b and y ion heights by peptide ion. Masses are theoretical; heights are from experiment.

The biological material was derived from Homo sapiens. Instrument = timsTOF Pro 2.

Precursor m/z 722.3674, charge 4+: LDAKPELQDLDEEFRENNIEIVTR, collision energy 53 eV
300.1554 11 b3
488.3191 29 y4
617.3617 56 y5
654.3457 66 b6
695.8755 77 y11(2+)
730.4457 73 y6
824.9181 72 y13(2+)
882.4316 100 y14(2+)
958.5316 23 y8
996.4871 50 y16(2+)
1010.5153 21 b9
1087.5742 41 y9
1367.6689 71 b12

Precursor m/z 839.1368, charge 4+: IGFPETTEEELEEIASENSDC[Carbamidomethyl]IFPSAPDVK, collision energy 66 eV
246.1812 29 y2
357.1951 56 y7(2+)
361.2082 37 y3
415.2340 40 b4
458.2609 64 y4
529.2980 51 y5
544.2766 36 b5
567.2866 18 y10(2+)
616.3301 76 y6
645.3243 35 b6
668.3161 49 y12(2+)
713.3828 100 y7
833.3749 40 y15(2+)
860.4512 47 y8
875.4146 39 b8
925.4355 20 y17(2+)
973.5353 58 y9
1004.4571 39 b9
1133.4998 18 b10
1133.5659 28 y10
1246.5837 32 b11
1248.5929 38 y11
1335.6249 6 y12
1375.6263 27 b12
1449.6678 31 y13
1504.6689 30 b13
1620.7242 29 y29(2+)
1688.7902 6 b15
1775.8221 6 b16

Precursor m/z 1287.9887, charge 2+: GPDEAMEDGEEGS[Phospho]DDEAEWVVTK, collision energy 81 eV
248.1605 89 y2
270.1085 36 b3
347.2289 100 y3
399.1510 27 b4
446.2973 43 y4
470.1881 38 b5
601.2286 31 b6
632.3766 41 y5
730.2712 22 b7
832.4564 28 y7
845.2982 24 b8
961.4989 29 y8
1031.3622 33 b10
1076.5259 30 y9
1160.4048 11 b11
1358.5511 5 y11
1415.5726 10 y12
1499.4515 24 b14
1614.4785 11 b15
1730.6793 10 y15
1814.5582 18 b17
1845.7062 11 y16
1943.6008 21 b18
1974.7488 15 y17

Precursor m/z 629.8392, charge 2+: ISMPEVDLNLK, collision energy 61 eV
201.1234 33 b2
260.1969 48 y2
332.1638 6 b3
374.2398 42 y3
429.2166 10 b4
487.3239 60 y4
602.3508 44 y5
657.3276 4 b6
701.4192 4 y6
772.3546 2 b7
830.4618 65 y7
927.5146 100 y8
999.4816 5 b9
1058.5551 15 y9
1145.5870 20 y10